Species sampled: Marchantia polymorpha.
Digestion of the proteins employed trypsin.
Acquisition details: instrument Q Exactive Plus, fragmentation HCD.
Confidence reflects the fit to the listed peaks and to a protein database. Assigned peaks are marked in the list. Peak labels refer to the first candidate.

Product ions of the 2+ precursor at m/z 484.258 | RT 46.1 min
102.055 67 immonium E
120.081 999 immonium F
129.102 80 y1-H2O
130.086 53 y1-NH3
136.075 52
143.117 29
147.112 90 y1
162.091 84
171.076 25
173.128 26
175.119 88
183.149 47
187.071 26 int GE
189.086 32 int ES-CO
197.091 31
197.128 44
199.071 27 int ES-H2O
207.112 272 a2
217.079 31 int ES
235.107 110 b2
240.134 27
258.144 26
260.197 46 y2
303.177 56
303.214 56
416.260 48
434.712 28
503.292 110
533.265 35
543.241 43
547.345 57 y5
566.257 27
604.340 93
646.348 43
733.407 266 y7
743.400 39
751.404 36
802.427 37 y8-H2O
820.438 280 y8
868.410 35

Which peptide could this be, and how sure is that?
FSGESSLIK (prob. 99%)

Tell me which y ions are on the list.
y1, y2, y5, y7 and y8.

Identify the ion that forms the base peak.
At m/z 120.081: immonium F, corresponding to the immonium ion of phenylalanine.